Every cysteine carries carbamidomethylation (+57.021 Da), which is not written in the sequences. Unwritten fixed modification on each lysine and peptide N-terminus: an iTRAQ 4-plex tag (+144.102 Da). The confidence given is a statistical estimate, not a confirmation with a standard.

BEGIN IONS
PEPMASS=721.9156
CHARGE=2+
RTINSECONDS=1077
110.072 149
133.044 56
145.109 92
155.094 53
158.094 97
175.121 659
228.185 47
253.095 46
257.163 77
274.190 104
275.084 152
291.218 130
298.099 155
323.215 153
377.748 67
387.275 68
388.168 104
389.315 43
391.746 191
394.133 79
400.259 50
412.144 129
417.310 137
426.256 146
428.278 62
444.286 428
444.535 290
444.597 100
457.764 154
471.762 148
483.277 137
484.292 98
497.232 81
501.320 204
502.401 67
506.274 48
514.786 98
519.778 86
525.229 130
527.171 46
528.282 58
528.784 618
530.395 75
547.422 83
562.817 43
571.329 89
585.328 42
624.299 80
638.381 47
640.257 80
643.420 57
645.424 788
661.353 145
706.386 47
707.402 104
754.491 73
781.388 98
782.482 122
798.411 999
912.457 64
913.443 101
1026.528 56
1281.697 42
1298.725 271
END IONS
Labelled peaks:
* 175.12 = y1
* 274.19 = y2
* 387.28 = y3
* 501.32 = y4
* 661.35 = y5
* 798.41 = y6
* 913.44 = y7
* 1026.53 = y8
* 417.31 = b1
* 530.40 = b2
* 645.42 = b3
* 782.48 = b4
* 391.75 = b4^2+
* 471.76 = b5^2+
* 528.78 = b6^2+
* 585.33 = b7^2+
* 158.09 = y1-17
* 257.16 = y2-17
* 484.29 = y4-17
* 781.39 = y6-17
* 519.78 = b6-18^2+
* 389.32 = a1
* 502.40 = a2
* 754.49 = a4
* 253.10 = int. DH
* 275.08 = int. CN
* 298.10 = int. HC
* 388.17 = int. CNI
* 412.14 = int. HCN
* 525.23 = int. HCNI
* 527.17 = int. DHCN
* 110.07 = immonium H
* 133.04 = immonium C(cam)
* 145.11 = intact tag
Top candidate: KLDHCNIVR 99%
Elemental formula: C56[13C]6H107N19[15N]2O16S | Calculated mass: 1441.8067 Da | Share of listed intensity explained: 66% | Cleavages seen: 8 of 8 | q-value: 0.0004 | Order not fixed by the main ion series: none

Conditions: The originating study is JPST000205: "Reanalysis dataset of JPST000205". The sample originates from Homo sapiens. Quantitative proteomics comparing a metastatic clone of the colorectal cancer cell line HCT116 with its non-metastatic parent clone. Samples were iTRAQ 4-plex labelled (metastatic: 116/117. Sample conditions: strain: HCT116; material: cells; health: colorectal cancer; itraq mix: metastatic clone (116, 117) vs non-metastatic parent clone (114, 115). Protease used: trypsin. The mass spectrometer used for acquisition was LTQ Orbitrap Velos.